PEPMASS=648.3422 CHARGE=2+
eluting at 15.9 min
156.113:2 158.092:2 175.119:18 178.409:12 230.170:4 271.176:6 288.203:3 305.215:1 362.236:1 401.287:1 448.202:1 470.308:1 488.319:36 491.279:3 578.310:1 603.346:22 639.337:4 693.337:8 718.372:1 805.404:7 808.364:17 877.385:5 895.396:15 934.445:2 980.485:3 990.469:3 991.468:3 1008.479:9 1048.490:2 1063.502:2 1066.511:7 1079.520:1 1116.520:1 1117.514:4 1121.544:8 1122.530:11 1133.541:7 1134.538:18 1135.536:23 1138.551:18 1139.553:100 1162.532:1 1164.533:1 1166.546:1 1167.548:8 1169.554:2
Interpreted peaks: {"175.119": "y1+ +R", "288.203": "y2+ +L", "401.287": "y3+ +I", "488.319": "y4+ +S", "603.346": "y5+ +D", "718.372": "y6+ +D", "805.404": "y7+ +S", "934.445": "y8+ +E", "362.236": "b1+ +[+304.2071]-G", "491.279": "b2+ +E", "578.310": "b3+ +S", "693.337": "b4+ +D", "808.364": "b5+ +D", "895.396": "b6+ +S", "1008.479": "b7+ +I", "158.092": "y1-NH3+", "271.176": "y2-NH3+", "470.308": "y4-H2O+", "877.385": "b6-H2O+", "990.469": "b7-H2O+", "980.485": "a7+", "639.337": "precursor-H2O++", "305.215": "tag ion", "991.468": "b7-H2O+ 13C"}
Matches:
1) [+304.2071]-GESDDSILR: 0.99
Mods: a TMTpro tag on the N-terminus
Chemical formula: C47[13C]7H91N13[15N]2O21
Calculated monoisotopic mass: 1294.6689 Da
Error: +0.7 ppm
Intensity explained: 42%
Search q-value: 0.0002
Protein's organism: Homo sapiens
Observed mass: 1294.670 Da
Termini: one end was not made by the enzyme
Order taken from the database: none

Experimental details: Material from Homo sapiens was analysed. Experimental condition: strain: HCT116; material: cell lysate; extract: soluble fraction after 48-58 °C heat gradient; multiplexed treatments: water control, O-acetyl-ADP-ribose, ADP-ribose, nicotinamide, NAD, AMP (1 mM each). Protease used: trypsin. Instrument and fragmentation method: Orbitrap Fusion Lumos, HCD.